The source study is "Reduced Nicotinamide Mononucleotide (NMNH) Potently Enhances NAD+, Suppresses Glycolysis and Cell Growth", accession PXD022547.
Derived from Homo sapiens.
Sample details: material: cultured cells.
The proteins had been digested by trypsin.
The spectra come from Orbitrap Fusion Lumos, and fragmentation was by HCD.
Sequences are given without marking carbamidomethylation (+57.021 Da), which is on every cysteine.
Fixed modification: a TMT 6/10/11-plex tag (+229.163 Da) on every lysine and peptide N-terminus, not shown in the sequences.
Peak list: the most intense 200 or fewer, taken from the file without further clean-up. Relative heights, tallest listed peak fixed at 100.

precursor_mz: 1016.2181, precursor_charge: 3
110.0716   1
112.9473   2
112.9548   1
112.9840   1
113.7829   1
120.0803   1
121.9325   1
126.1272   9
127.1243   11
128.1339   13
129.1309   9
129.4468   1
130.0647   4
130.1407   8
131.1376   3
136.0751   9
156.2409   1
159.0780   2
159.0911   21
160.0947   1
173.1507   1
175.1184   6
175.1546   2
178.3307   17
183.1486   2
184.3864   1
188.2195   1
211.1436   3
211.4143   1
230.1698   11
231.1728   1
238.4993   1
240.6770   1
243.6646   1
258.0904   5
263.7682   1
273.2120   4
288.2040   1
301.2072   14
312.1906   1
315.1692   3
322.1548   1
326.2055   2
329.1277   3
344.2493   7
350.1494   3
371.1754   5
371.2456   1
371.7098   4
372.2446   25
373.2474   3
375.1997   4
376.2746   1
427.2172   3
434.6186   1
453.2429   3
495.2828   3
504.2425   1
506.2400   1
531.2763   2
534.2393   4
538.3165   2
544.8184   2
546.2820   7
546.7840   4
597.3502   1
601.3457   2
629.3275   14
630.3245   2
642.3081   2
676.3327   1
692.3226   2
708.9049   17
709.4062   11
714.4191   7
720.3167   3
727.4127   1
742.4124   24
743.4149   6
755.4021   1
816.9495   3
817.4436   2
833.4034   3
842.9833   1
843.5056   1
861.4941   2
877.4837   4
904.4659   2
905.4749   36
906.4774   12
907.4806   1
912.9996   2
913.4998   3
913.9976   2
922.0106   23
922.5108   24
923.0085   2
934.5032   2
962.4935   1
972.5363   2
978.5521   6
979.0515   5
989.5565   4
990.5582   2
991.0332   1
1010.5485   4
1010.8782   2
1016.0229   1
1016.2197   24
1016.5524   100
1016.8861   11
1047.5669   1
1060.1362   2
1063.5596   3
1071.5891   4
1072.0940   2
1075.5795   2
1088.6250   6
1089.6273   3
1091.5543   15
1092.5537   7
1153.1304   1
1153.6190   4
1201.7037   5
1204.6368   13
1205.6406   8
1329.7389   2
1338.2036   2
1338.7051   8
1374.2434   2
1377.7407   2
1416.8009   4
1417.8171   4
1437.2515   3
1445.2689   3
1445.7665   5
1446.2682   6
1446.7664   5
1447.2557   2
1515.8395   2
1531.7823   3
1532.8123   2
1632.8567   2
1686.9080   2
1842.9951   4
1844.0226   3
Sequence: AAPCIYWLPLTDSQIVQKEAER - high, 99%
Formula: C132[13C]8H222N32[15N]2O39S | Bonds covered: 16 of 21 | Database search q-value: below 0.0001 | Protein match: Apoptotic chromatin condensation inducer in the nucleus (ACIN1, Q9UKV3) | Protein positions: 1220-1241
Fragment annotation: 175.1184 y1, 375.1997 y3, 504.2425 y4, 861.4941 y5, 989.5565 y6, 495.2828 y6++, 1088.6250 y7, 544.8184 y7++, 1201.7037 y8, 1416.8009 y10, 708.9049 y10++, 816.9495 y12++, 1842.9951 y14, 922.0106 y14++, 978.5521 y15++, 1071.5891 y16++, 1153.1304 y17++, 1338.2036 y20++, 301.2072 b1, 372.2446 b2, 629.3275 b4, 742.4124 b5, 905.4749 b6, 1091.5543 b7, 1204.6368 b8, 972.5363 y6-NH3, 912.9996 y14-H2O++, 913.4998 y14-NH3++, 273.2120 a1, 344.2493 a2, 714.4191 a5, 877.4837 a6, 1063.5596 a7, 1010.5485 prec-NH3+++, 1016.2197 prec+++, 183.1486 internal LP-CO, 211.1436 internal LP, 258.0904 internal PC, 312.1906 internal PLT, 322.1548 internal YW-CO, 329.1277 internal APC, 350.1494 internal YW, 371.1754 internal PCI, 427.2172 internal PLTD, 534.2393 internal PCIY, 642.3081 internal PLTDSQ, 720.3167 internal PCIYW, 833.4034 internal PCIYWL, 136.0751 immonium Y, 159.0911 immonium W, 230.1698 tag ion, 126.1272 reporter, 127.1243 reporter, 128.1339 reporter, 129.1309 reporter, 130.1407 reporter, 131.1376 reporter, 160.0947 immonium W isotope, 231.1728 tag ion isotope, 373.2474 b2 isotope, 709.4062 y10++ isotope, 743.4149 b5 isotope, 817.4436 y12++ isotope, 906.4774 b6 isotope, 907.4806 b6 2nd isotope, 913.9976 y14-NH3++ isotope, 922.5108 y14++ isotope, 923.0085 y14++ 2nd isotope, 979.0515 y15++ isotope, 990.5582 y6 isotope, 1010.8782 prec-NH3+++ isotope, 1072.0940 y16++ isotope, 1089.6273 y7 isotope, 1092.5537 b7 isotope, 1205.6406 b8 isotope